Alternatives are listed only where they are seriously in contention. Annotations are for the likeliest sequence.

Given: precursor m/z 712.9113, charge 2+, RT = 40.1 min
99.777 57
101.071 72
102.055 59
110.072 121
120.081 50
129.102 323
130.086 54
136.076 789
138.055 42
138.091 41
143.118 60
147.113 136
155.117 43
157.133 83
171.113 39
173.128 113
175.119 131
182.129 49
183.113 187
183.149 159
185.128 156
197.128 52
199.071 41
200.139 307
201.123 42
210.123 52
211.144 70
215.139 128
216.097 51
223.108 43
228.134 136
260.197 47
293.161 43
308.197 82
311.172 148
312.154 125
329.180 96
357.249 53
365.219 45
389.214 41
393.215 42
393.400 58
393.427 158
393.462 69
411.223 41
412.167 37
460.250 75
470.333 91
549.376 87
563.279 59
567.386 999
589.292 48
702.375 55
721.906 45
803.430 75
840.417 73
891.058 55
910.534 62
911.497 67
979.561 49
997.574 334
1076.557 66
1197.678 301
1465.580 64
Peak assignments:
y1 +K	147.113
y2 +L	260.197
y4 +PL	470.333
y5 +P	567.386
y8 +QSQ	910.534
y9 +S	997.574
y11 +TV	1197.678
b2 +QV	228.134
b3 +T	329.180
y1-H2O	129.102
y1-NH3	130.086
y9-H2O	979.561
b2-H2O	210.123
b3-H2O	311.172
b3-NH3	312.154
b4-NH3	411.223
b8-H2O	840.417
a1	101.071
a2	200.139
int. VT-CO	173.128
int. VT-H2O	183.113
int. PL-CO	183.149
int. VT	201.123
int. PL	211.144
int. SQ	216.097
int. PPL	308.197
Assignment: QVTVSQSQPPLLK - 99%
Theoretical neutral mass: 1423.8035 Da
Precursor error: +3.2 ppm
Matched intensity: 56%
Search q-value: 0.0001
Species: Schistosoma mansoni
Precursor neutral mass: 1423.808 Da
Order not shown by the fragments: Q1-V2, Q6-Q8, P10-L11

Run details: The sample was prepared from Schistosoma mansoni. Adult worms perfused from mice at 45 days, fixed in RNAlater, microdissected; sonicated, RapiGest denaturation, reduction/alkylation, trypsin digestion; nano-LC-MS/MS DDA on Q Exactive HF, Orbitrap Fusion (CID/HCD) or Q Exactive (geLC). Sample conditions: material: esophageal fragment; time: adult, 45 days after mouse infection. enzyme=trypsin.